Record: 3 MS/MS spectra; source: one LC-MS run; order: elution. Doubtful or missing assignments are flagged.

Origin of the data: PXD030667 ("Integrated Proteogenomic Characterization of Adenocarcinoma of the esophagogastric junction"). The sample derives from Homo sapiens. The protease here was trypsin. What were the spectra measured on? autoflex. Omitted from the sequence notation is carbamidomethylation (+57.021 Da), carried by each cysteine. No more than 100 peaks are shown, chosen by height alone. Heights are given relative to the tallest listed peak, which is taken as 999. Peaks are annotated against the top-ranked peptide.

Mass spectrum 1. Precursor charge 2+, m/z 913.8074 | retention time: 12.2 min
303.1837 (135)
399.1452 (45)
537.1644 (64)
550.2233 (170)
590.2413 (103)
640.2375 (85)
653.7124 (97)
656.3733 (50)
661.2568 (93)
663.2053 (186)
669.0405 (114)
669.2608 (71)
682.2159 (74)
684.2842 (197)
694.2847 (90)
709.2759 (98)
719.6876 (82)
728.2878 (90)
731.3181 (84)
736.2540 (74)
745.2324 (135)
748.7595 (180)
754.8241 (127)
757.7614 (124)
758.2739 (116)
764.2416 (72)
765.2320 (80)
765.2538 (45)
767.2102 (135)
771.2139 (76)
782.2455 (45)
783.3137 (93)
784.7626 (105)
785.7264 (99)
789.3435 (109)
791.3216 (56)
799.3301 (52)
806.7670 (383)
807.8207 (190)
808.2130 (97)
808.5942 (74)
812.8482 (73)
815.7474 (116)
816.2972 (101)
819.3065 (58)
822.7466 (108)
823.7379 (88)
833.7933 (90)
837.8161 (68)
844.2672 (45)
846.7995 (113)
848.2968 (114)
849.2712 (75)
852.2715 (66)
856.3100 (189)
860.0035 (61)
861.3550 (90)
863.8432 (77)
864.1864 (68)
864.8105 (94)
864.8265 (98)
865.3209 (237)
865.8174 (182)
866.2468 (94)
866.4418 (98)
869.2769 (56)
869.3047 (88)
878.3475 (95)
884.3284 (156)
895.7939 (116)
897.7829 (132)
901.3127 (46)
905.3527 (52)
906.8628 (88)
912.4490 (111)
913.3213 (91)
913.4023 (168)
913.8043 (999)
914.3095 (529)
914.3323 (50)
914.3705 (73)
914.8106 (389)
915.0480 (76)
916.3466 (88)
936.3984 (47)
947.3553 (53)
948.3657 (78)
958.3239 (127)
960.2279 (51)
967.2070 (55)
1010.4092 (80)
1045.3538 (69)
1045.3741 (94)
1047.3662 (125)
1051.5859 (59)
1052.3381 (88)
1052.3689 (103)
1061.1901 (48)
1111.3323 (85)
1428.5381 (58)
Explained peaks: 590.2413 y5+, 844.2672 y7+ +SS(ph), 901.3127 y8+ +G, 958.3239 y9+ +G, 1045.3538 y10+ +S, 806.7670 y15++, 782.2455 b7+, 869.3047 b8+ +S, 757.7614 y15-H3PO4++, 399.1452 b4-H3PO4+, 663.2053 b6-H2O+, 684.2842 b7-H3PO4+, 764.2416 b7-H2O+, 1052.3689 b11-H2O+, 864.8265 p-H3PO4++, 913.8043 p++, 914.3095 p++ isotope, 914.8106 p++ 2nd isotope
Best match: VDDS(ph)PSTSGGSS(ph)DGDQR
Certainty: low
Next best: VDDSPS(ph)TSGGSS(ph)DGDQR - very low; VDDS(ph)PSTSGGS(ph)SDGDQR - very low; VDDSPS(ph)TSGGS(ph)SDGDQR - very low
The doubt is over which residue is modified.

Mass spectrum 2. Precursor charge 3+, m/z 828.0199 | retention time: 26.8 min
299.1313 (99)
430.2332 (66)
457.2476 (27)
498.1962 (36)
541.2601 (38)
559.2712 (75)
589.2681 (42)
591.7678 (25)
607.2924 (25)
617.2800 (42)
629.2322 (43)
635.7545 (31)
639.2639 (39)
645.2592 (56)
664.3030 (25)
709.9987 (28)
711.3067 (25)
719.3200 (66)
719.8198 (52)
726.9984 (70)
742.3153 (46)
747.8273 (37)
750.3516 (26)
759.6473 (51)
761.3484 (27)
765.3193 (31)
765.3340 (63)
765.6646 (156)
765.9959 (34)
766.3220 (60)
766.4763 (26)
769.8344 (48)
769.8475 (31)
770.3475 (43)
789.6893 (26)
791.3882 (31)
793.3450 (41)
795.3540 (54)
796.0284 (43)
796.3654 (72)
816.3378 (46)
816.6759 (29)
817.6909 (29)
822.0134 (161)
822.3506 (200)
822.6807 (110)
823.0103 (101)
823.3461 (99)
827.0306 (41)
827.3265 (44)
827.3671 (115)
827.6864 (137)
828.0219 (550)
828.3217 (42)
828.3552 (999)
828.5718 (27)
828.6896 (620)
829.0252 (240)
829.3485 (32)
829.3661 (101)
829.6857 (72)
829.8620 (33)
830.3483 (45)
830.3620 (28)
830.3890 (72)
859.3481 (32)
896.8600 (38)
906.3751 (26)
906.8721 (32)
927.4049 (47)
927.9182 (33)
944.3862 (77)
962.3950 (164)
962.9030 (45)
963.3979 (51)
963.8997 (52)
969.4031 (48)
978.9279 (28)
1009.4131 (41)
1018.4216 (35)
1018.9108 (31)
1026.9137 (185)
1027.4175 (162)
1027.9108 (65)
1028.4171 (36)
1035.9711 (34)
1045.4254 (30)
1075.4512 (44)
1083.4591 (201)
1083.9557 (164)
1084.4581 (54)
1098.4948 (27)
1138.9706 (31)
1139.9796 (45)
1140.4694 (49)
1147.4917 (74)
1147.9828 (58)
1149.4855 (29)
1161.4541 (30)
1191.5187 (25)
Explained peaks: 498.1962 y4+, 629.2322 y5+ +M, 742.3153 y6+ +L, 944.3862 y8+ +SD, 1045.4254 y9+ +T, 962.3950 y17++, 1026.9137 y18++ +E, 1083.4591 y19++ +I, 1147.4917 y20++ +Q, 765.3340 y20+++, 430.2332 b4+, 559.2712 b5+ +E, 719.3200 b13++, 769.8475 b14++ +T, 927.4049 b17++ +SDL, 635.7545 y11-H2O++, 896.8600 y16-NH3++, 1018.4216 y18-NH3++, 1098.4948 y20-H3PO4++, 1138.9706 y20-NH3++, 299.1313 b3-H2O+, 541.2601 b5-H2O+, 589.2681 b11-NH3++, 795.3540 p-H3PO4+++, 822.0134 p-H2O+++, 828.0219 p+++, 719.8198 b13++ isotope, 765.6646 y20+++ isotope, 765.9959 y20+++ 2nd isotope, 770.3475 b14++ isotope, 822.3506 p-H2O+++ isotope, 822.6807 p-H2O+++ 2nd isotope, 823.0103 p-H2O+++ 3rd isotope, 828.3552 p+++ isotope, 828.6896 p+++ 2nd isotope, 829.0252 p+++ 3rd isotope, 962.9030 y17++ isotope, 963.3979 y17++ 2nd isotope, 963.8997 y17++ 3rd isotope, 1027.4175 y18++ isotope, 1027.9108 y18++ 2nd isotope, 1028.4171 y18++ 3rd isotope, 1083.9557 y19++ isotope, 1084.4581 y19++ 2nd isotope
Best match: STQIENQHQGAQDTSDLMS(ph)PSK
Certainty: moderate
Next best: STQIENQHQGAQDTSDLMSPS(ph)K - very low
The doubt is over which residue is modified.

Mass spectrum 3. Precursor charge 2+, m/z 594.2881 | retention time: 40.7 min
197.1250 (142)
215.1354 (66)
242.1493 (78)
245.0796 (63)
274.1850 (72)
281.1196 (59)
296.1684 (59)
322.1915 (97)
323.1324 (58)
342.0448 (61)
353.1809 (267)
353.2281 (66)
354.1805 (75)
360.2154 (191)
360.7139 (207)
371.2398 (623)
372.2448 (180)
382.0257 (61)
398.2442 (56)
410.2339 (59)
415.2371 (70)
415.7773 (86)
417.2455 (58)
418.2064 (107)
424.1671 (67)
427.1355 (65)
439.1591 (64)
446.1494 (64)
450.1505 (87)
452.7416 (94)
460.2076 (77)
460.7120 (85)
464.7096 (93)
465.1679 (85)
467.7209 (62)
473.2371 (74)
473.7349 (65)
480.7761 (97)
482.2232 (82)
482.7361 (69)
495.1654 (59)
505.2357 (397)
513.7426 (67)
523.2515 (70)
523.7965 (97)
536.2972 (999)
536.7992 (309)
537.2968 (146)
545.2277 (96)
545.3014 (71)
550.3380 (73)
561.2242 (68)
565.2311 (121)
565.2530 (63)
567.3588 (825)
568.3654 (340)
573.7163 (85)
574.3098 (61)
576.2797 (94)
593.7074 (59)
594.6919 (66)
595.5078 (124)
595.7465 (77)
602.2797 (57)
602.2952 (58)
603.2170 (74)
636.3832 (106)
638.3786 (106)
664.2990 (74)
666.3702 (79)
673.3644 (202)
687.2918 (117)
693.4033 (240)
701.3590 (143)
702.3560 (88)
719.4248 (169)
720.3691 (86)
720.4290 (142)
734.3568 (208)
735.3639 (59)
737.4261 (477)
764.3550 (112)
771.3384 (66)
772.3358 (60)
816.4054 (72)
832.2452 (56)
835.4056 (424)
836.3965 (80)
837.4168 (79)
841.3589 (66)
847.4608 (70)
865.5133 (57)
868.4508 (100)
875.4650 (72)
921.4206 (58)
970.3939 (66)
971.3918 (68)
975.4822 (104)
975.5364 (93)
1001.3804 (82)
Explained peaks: 274.1850 y2+ +VR, 371.2398 y3+ +P, 567.3588 y5+ +PV, 734.3568 y6+ +S(ph), 835.4056 y7+ +T, 418.2064 y7++, 353.1809 b3+ +(pyro)-QIQ, 353.2281 y3-H2O+, 550.3380 y5-NH3+, 636.3832 y6-H3PO4+, 737.4261 y7-H3PO4+, 523.2515 b5-H3PO4+, 603.2170 b5-H2O+, 197.1250 a2+, 545.3014 p-H3PO4++, 354.1805 b3+ isotope, 372.2448 y3+ isotope, 568.3654 y5+ isotope, 735.3639 y6+ isotope
Best match: (pyro)-QIQTS(ph)PVPVR
Certainty: very high
Theoretical neutral mass: 1186.5747 Da
Cleavages seen: 5 of 9
Order not shown by the fragments: Q1-Q3, P6-V7, V9-R10